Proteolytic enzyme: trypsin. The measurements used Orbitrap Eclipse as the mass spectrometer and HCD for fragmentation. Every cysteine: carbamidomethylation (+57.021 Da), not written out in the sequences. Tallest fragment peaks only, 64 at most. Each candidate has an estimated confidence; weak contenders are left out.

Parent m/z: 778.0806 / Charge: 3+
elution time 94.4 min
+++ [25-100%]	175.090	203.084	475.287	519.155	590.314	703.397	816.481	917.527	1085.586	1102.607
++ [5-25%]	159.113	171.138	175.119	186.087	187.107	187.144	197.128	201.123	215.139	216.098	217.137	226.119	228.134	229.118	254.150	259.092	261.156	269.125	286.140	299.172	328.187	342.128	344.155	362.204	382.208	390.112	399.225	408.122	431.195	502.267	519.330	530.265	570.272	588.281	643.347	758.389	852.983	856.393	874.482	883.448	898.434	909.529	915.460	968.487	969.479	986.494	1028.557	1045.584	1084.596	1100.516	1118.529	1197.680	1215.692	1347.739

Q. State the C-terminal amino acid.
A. K = lysine.

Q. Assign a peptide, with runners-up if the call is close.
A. AMLDVLNTGAMIGQTLIDLTNK
Posterior probability: 0.99
Could also be: none in contention

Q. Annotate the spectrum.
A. a2 at 175.090, internal GQ at 186.087, internal TL-CO at 187.144, internal TL-H2O at 197.128, internal LD-CO at 201.123, b2 at 203.084, internal TL at 215.139, internal NT at 216.098, internal LN at 228.134, internal LD at 229.118, y2 at 261.156, internal IGQ at 299.172, internal LDV at 328.187, internal NTGA at 344.155, y3 at 362.204, b4 at 431.195, y4 at 475.287, a5 at 502.267, b5 at 530.265, y5 at 590.314, b6 at 643.347, y6 at 703.397, y7 at 816.481, b9-NH3 at 898.434, b9 at 915.460, y8 at 917.527, b10-H2O at 968.487, b10 at 986.494, y9-NH3 at 1028.557, y9 at 1045.584, y10-H2O at 1084.596, y10-NH3 at 1085.586, b11-NH3 at 1100.516, y10 at 1102.607, y11-H2O at 1197.680, y11 at 1215.692